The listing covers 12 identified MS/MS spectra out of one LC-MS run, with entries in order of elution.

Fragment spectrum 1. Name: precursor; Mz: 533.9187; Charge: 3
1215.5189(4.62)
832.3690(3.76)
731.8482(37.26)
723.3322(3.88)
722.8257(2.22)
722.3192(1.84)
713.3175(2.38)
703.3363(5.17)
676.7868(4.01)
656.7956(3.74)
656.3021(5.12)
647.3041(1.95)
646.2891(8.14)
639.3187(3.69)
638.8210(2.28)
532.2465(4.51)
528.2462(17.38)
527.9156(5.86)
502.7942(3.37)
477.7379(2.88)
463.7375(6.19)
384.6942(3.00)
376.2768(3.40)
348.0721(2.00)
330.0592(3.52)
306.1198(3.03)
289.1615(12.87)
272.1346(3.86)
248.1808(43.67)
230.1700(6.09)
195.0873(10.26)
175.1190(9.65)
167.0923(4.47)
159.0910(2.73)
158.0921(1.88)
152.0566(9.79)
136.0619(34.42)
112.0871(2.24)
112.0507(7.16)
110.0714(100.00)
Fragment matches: 175.1190 is y1 +R, 289.1615 is y2 +N, 532.2465 is y4 +NE, 646.2891 is y5 +N, 832.3690 is y6 +W, 384.6942 is b5 2+, 477.7379 is b6 2+ +W, 656.3021 is b9 2+ +NNE, 713.3175 is b10 2+ +N, 158.0921 is y1-NH3, 272.1346 is y2-NH3, 1215.5189 is y10-H2O, 527.9156 is precursor-H2O 3+, 528.2462 is precursor-NH3 3+, 110.0714 is immonium H, 112.0871 is immonium R-NH3, 159.0910 is immonium W, 230.1700 is intact tag
Match: (+229.16)-HGESQWNNENR
Probability: 90%
Theoretical neutral mass: 1598.7389 Da; Observed mass: 1598.734 Da; Order taken from the database: H1-Q5, N8-E9

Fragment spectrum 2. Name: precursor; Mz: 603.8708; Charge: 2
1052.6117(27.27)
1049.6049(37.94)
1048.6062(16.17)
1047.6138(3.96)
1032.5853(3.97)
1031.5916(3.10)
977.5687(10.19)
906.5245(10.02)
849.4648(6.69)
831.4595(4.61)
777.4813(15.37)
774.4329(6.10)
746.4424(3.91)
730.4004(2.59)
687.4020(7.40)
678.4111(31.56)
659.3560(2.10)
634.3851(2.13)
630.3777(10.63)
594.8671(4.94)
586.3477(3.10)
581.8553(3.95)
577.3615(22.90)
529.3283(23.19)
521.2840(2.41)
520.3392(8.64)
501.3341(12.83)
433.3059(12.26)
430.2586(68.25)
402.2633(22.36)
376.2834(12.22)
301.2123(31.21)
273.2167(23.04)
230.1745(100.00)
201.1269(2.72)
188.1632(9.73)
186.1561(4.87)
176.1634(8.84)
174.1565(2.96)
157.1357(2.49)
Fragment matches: 376.2834 is y1 +K(+229.16), 433.3059 is y2 +G, 520.3392 is y3 +S, 577.3615 is y4 +G, 678.4111 is y5 +T, 777.4813 is y6 +V, 906.5245 is y7 +E, 301.2123 is b1 +(+229.16)-A, 430.2586 is b2 +E, 529.3283 is b3 +V, 630.3777 is b4 +T, 687.4020 is b5 +G, 774.4329 is b6 +S, 831.4595 is b7 +G, 273.2167 is a1, 402.2633 is a2, 501.3341 is a3, 746.4424 is a6, 594.8671 is precursor-H2O 2+, 230.1745 is intact tag
Match: (+229.16)-AEVTGSGK(+229.16)
Probability: 90%
Theoretical neutral mass: 1205.7021 Da; Observed mass: 1205.727 Da; Order taken from the database: none

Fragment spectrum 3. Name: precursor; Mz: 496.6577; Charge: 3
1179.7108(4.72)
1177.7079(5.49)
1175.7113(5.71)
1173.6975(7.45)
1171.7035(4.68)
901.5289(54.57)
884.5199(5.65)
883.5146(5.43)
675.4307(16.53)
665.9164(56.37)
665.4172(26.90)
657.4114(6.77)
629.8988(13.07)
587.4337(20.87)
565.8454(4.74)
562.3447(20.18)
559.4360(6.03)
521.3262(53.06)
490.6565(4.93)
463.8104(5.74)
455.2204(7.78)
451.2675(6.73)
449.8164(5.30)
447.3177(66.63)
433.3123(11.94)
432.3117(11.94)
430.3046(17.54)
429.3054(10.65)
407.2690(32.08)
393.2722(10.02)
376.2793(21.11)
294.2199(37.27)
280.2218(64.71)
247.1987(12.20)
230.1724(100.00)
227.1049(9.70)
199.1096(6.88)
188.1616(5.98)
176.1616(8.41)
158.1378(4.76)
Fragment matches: 376.2793 is y1 +K(+229.16), 447.3177 is y2 +A, 562.3447 is y3 +D, 675.4307 is y4 +L, 901.5289 is y6 +PE, 451.2675 is y6 2+, 587.4337 is b1 +(+229.16)-K(+229.16), 294.2199 is b1 2+, 407.2690 is b3 2+ +PE, 463.8104 is b4 2+ +L, 521.3262 is b5 2+ +D, 429.3054 is y2-H2O, 883.5146 is y6-H2O, 559.4360 is a1, 490.6565 is precursor-H2O 3+, 199.1096 is internal PE-CO, 227.1049 is internal PE, 455.2204 is internal PELD, 230.1724 is intact tag, 884.5199 is y6-H2O isotope
Match: (+229.16)-K(+229.16)PELDAK(+229.16)
Probability: 99%
Theoretical neutral mass: 1486.9328 Da; Observed mass: 1486.951 Da; Order taken from the database: P2-E3

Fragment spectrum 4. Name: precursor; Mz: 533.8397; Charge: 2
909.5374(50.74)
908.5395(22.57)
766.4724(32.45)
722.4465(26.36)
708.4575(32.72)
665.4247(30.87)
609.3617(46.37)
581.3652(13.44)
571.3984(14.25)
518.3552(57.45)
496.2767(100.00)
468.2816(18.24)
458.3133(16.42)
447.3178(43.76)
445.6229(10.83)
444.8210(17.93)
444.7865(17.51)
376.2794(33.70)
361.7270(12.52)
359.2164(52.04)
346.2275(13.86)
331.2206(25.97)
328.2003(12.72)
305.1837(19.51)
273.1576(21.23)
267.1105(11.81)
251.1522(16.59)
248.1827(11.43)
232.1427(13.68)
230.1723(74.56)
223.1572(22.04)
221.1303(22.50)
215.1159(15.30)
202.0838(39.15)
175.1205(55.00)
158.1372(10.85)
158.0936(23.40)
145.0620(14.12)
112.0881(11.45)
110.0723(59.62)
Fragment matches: 175.1205 is y1 +R, 232.1427 is y2 +G, 458.3133 is y4 +LL, 571.3984 is y5 +I, 708.4575 is y6 +H, 359.2164 is b1 +(+229.16)-E, 496.2767 is b2 +H, 609.3617 is b3 +I, 722.4465 is b4 +L, 361.7270 is b4 2+, 158.0936 is y1-NH3, 215.1159 is y2-NH3, 328.2003 is y3-NH3, 331.2206 is a1, 468.2816 is a2, 581.3652 is a3, 223.1572 is internal HI-CO, 251.1522 is internal HI, 110.0723 is immonium H, 112.0881 is immonium R-NH3, 230.1723 is intact tag
Match: (+229.16)-EHILLGR
Probability: 99%
Theoretical neutral mass: 1065.6498 Da; Observed mass: 1065.665 Da; Order taken from the database: none

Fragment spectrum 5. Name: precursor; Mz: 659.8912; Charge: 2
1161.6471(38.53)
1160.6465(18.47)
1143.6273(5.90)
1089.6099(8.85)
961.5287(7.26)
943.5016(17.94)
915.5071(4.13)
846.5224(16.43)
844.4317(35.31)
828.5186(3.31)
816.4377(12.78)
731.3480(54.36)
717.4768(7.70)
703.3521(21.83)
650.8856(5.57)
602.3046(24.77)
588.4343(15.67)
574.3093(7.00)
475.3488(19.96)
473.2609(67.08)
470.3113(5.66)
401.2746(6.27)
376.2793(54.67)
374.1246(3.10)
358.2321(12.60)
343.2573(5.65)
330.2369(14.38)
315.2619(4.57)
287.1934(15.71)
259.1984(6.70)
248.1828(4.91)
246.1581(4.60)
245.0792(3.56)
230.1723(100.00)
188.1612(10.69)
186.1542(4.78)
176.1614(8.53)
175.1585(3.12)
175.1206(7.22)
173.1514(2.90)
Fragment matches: 376.2793 is y1 +K(+229.16), 475.3488 is y2 +V, 588.4343 is y3 +L, 717.4768 is y4 +E, 846.5224 is y5 +E, 287.1934 is b1 +(+229.16)-G, 358.2321 is b2 +A, 473.2609 is b3 +D, 602.3046 is b4 +E, 731.3480 is b5 +E, 844.4317 is b6 +L, 943.5016 is b7 +V, 828.5186 is y5-H2O, 259.1984 is a1, 330.2369 is a2, 574.3093 is a4, 703.3521 is a5, 816.4377 is a6, 915.5071 is a7, 650.8856 is precursor-H2O 2+, 245.0792 is internal DE, 374.1246 is internal DEE, 230.1723 is intact tag
Match: (+229.16)-GADEELVK(+229.16)
Probability: 99%
Theoretical neutral mass: 1317.7546 Da; Observed mass: 1317.768 Da; Order taken from the database: none

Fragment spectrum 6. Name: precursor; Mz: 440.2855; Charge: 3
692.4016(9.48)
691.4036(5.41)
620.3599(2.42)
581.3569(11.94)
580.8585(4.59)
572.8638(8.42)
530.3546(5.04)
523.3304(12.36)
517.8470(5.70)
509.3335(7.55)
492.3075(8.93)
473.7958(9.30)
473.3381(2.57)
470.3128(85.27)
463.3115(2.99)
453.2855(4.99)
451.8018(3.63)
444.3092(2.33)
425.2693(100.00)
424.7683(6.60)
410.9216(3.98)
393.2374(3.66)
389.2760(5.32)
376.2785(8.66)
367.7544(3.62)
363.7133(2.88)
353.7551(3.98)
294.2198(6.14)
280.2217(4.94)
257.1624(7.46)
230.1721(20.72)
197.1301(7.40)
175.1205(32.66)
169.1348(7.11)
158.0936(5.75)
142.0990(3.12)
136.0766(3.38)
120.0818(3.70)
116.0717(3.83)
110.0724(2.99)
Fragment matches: 175.1205 is y1 +R, 470.3128 is y4 +PVV, 294.2198 is b1 2+ +(+229.16)-K(+229.16), 367.7544 is b2 2+ +F, 425.2693 is b3 2+ +D, 473.7958 is b4 2+ +P, 523.3304 is b5 2+ +V, 572.8638 is b6 2+ +V, 158.0936 is y1-NH3, 257.1624 is y2-NH3, 453.2855 is y4-NH3, 169.1348 is internal PV-CO, 197.1301 is internal PV, 120.0818 is immonium F, 230.1721 is intact tag
Match: (+229.16)-K(+229.16)FDPVVR
Probability: 99%
Theoretical neutral mass: 1317.8175 Da; Observed mass: 1317.835 Da; Order taken from the database: none

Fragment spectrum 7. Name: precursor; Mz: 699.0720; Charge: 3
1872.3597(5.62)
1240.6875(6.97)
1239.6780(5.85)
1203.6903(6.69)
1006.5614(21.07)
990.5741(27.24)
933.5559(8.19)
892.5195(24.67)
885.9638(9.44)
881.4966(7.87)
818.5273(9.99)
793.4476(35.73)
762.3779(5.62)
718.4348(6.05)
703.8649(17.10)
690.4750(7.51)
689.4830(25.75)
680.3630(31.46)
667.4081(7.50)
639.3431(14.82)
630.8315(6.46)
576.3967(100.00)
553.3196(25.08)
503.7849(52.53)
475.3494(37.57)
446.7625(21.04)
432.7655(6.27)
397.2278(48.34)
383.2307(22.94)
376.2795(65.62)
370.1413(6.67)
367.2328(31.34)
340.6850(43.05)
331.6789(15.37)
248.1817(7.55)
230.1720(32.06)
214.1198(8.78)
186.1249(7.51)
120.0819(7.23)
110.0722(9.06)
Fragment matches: 376.2795 is y1 +K(+229.16), 475.3494 is y2 +V, 576.3967 is y3 +T, 689.4830 is y4 +I, 818.5273 is y5 +E, 933.5559 is y6 +D, 990.5741 is y7 +G, 1203.6903 is y9 +NV, 367.2328 is b1 +(+229.16)-H, 680.3630 is b4 +PSE, 340.6850 is b4 2+, 793.4476 is b5 +I, 397.2278 is b5 2+, 892.5195 is b6 +V, 446.7625 is b6 2+, 1006.5614 is b7 +N, 503.7849 is b7 2+, 553.3196 is b8 2+ +V, 639.3431 is b10 2+ +GD, 703.8649 is b11 2+ +E, 331.6789 is b4-H2O 2+, 630.8315 is b10-NH3 2+, 186.1249 is internal VN-CO, 214.1198 is internal VN, 110.0722 is immonium H, 230.1720 is intact tag
Match: (+229.16)-HPSEIVNVGDEITVK(+229.16)
Probability: 99%
Theoretical neutral mass: 2094.1727 Da; Observed mass: 2094.194 Da; Order taken from the database: P2-E4

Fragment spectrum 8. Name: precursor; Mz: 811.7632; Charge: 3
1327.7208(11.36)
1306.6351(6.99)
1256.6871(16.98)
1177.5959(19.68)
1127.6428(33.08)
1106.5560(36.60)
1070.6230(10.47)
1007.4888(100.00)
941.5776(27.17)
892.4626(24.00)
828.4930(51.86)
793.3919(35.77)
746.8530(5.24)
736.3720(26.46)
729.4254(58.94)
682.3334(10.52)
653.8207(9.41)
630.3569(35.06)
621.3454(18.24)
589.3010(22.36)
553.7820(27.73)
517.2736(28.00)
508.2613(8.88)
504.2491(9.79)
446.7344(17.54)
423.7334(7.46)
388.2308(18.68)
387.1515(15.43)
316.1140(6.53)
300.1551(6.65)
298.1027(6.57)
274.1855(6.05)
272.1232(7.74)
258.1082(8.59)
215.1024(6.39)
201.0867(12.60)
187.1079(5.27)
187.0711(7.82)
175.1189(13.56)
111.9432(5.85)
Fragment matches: 175.1189 is y1 +R, 274.1855 is y2 +V, 388.2308 is y3 +N, 517.2736 is y4 +E, 630.3569 is y5 +L, 729.4254 is y6 +V, 828.4930 is y7 +V, 941.5776 is y8 +L, 1070.6230 is y9 +E, 1127.6428 is y10 +G, 1256.6871 is y11 +E, 1327.7208 is y12 +A, 508.2613 is b2 +(+229.16)-DY, 621.3454 is b3 +L, 736.3720 is b4 +D, 793.3919 is b5 +G, 892.4626 is b6 +V, 1007.4888 is b7 +D, 1106.5560 is b8 +V, 1177.5959 is b9 +A, 1306.6351 is b10 +E, 187.0711 is internal EG, 187.1079 is internal VD-CO, 201.0867 is internal AE, 215.1024 is internal VD, 258.1082 is internal AEG, 272.1232 is internal DGV, 298.1027 is internal EGE-H2O, 300.1551 is internal VAE, 316.1140 is internal EGE, 387.1515 is internal DGVD
Match: (+229.16)-DYLDGVDVAEGELVVLENVR
Probability: 99%
Theoretical neutral mass: 2432.2638 Da; Observed mass: 2432.268 Da; Order taken from the database: D1-Y2

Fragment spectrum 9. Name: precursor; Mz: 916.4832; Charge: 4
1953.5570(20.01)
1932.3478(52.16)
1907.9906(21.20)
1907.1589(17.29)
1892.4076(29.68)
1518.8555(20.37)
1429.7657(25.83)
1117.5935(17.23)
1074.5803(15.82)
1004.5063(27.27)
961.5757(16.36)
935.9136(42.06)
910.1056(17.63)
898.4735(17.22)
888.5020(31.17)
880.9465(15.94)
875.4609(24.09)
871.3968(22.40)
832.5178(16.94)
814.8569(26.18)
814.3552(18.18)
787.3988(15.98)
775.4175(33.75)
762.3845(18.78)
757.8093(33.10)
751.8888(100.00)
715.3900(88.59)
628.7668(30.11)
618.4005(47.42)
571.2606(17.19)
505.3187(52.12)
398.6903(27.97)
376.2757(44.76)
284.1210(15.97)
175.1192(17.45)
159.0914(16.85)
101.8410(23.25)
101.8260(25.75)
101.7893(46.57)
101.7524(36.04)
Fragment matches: 376.2757 is y1 +K(+229.16), 505.3187 is y2 +E, 618.4005 is y3 +I, 832.5178 is y5 +TL, 961.5757 is y6 +E, 1429.7657 is y11, 715.3900 is y11 2+, 775.4175 is b5, 888.5020 is b6 +L, 1074.5803 is b8 +GE, 284.1210 is internal PGE, 159.0914 is immonium W
Match: (+229.16)-TAEMILGEQSNVAWIDFVPGENAETLIEK(+229.16)
Probability: 90%
Theoretical neutral mass: 3661.8955 Da; Observed mass: 3661.904 Da; Order taken from the database: T1-I5, G7-E8, Q9-V18, P19-A23, T25-L26

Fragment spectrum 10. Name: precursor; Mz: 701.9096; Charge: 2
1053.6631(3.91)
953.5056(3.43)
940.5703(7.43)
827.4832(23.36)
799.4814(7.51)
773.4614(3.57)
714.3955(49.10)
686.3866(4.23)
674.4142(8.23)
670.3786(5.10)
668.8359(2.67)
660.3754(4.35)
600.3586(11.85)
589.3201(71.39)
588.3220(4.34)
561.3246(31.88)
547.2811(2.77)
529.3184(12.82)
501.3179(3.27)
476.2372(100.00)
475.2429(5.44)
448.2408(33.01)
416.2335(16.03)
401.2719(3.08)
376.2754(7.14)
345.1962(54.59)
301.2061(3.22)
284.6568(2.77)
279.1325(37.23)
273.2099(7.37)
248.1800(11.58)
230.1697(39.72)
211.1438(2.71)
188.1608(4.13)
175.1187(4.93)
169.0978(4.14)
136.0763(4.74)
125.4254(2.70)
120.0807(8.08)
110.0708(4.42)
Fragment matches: 175.1187 is y1 +R, 345.1962 is b1 +(+229.16)-D, 416.2335 is b2 +A, 529.3184 is b3 +L, 600.3586 is b4 +A, 501.3179 is a3, 230.1697 is intact tag
Match: (+229.16)-DALALTLDSVR
Probability: 90%
Theoretical neutral mass: 1401.8030 Da; Observed mass: 1401.805 Da; Order taken from the database: L5-V10

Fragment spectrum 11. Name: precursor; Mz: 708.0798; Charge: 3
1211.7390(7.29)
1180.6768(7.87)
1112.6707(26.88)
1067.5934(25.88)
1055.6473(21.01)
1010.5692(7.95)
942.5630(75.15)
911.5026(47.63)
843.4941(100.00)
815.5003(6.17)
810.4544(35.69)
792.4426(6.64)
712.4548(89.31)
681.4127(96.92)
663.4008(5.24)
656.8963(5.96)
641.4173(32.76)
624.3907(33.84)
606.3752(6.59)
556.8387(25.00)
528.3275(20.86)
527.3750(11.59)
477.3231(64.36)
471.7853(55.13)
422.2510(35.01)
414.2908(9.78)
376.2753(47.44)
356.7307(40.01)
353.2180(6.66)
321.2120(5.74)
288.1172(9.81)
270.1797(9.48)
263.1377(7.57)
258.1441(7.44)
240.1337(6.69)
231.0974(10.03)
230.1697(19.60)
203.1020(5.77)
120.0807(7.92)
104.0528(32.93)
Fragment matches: 376.2753 is y1 +K(+229.16), 477.3231 is y2 +T, 624.3907 is y3 +F, 681.4127 is y4 +G, 810.4544 is y5 +E, 911.5026 is y6 +T, 1010.5692 is y7 +V, 1067.5934 is y8 +G, 1180.6768 is y9 +I, 414.2908 is b2 +(+229.16)-AL, 527.3750 is b3 +L, 641.4173 is b4 +N, 712.4548 is b5 +A, 843.4941 is b6 +M, 942.5630 is b7 +V, 1055.6473 is b8 +I, 1112.6707 is b9 +G, 1211.7390 is b10 +V, 606.3752 is y3-H2O, 663.4008 is y4-H2O, 792.4426 is y5-H2O, 815.5003 is a6, 203.1020 is internal TE-CO, 231.0974 is internal TE, 240.1337 is internal GVT-H2O, 258.1441 is internal GVT, 270.1797 is internal VIG, 288.1172 is internal TEG, 104.0528 is immonium M, 120.0807 is immonium F, 230.1697 is intact tag
Match: (+229.16)-ALLNAMVIGVTEGFTK(+229.16)
Probability: 90%
Theoretical neutral mass: 2121.2273 Da; Observed mass: 2121.218 Da; Order taken from the database: A1-L2

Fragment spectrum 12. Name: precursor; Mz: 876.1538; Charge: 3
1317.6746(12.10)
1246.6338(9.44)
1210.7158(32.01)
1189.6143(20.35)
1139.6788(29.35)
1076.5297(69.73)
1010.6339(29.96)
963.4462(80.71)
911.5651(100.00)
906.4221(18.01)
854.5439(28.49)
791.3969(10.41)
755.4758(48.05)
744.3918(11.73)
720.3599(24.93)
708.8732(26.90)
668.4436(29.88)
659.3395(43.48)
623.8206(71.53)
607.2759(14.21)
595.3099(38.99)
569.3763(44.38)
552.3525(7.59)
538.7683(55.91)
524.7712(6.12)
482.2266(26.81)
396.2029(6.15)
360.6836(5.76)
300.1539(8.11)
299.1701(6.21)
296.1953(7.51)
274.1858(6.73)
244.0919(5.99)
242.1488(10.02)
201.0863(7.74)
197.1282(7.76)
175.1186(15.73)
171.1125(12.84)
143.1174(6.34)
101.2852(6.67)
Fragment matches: 175.1186 is y1 +R, 274.1858 is y2 +V, 569.3763 is y5 +PVV, 668.4436 is y6 +V, 755.4758 is y7 +S, 854.5439 is y8 +V, 911.5651 is y9 +G, 1010.6339 is y10 +V, 1139.6788 is y11 +E, 1210.7158 is y12 +A, 607.2759 is b3 +[+229.1629]-C[+45.9877]DL, 720.3599 is b4 +I, 791.3969 is b5 +A, 906.4221 is b6 +D, 963.4462 is b7 +G, 1076.5297 is b8 +I, 1189.6143 is b9 +I, 1246.6338 is b10 +G, 1317.6746 is b11 +A, 552.3525 is y5-NH3, 143.1174 is internal GI-CO, 171.1125 is internal GI, 197.1282 is internal VP, 201.0863 is internal AE, 242.1488 is internal IGA, 244.0919 is internal ADG, 296.1953 is internal VPV, 299.1701 is internal GAVA, 300.1539 is internal IAD
Match: [+229.1629]-C[+45.9877]DLIADGIIGAVAEVGVSVPVVVR
Probability: 90%
Observed mass: 2625.440 Da

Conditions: A single TMT-labelled proteomics run of an Erwinia sample, apparently testing acquisition settings (Top10 HCD, isolation width 2, stepped collision energy 45, 60 min gradient). TMT-labelled peptides; LC-MS/MS with Top10 HCD, isolation window 2, stepped collision energy 45, 60 min gradient. The protease used was trypsin. Fragmentation method: HCD.